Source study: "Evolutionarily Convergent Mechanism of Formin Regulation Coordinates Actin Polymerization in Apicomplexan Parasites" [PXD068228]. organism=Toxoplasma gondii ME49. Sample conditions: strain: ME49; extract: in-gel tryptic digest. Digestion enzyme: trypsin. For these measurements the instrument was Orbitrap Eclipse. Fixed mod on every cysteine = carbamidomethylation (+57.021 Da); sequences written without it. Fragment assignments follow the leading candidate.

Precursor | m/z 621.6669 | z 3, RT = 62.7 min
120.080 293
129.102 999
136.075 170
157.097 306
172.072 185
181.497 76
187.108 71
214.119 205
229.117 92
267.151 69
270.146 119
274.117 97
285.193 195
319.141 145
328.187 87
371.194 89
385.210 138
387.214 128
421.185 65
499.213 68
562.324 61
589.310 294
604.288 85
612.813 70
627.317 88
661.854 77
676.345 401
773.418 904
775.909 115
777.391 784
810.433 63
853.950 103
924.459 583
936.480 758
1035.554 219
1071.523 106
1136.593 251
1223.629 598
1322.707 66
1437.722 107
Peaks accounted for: [(562.324, "y5"), (773.418, "y7 +PN"), (387.214, "y7^2"), (936.480, "y8 +Y"), (1035.554, "y9 +V"), (1136.593, "y10 +T"), (1223.629, "y11 +S"), (1322.707, "y12 +V"), (661.854, "y12^2"), (1437.722, "y13 +D"), (775.909, "y14^2 +L"), (853.950, "y16^2 +GV"), (157.097, "b2 +GV"), (214.119, "b3 +G"), (810.433, "b9-H2O"), (129.102, "a2"), (187.108, "internal VS"), (229.117, "internal LD"), (328.187, "internal VLD"), (385.210, "internal GVLD"), (499.213, "internal PNSEA"), (136.075, "Y immonium")]
First choice: GVGVLDVSTVYPNSEAKK [99%]
Modified residues: none; Formula: C82H135N21O28; Monoisotopic mass: 1861.9785 Da; Share of listed intensity explained: 60%; Bond coverage: 11 of 17; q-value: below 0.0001; Protein match: Uncharacterized protein (TGME49_217680, S8EUV4); Protein positions: 529-546; Species: Toxoplasma gondii; Order not fixed by the main ion series: G1-V2, P12-N13, S14-K18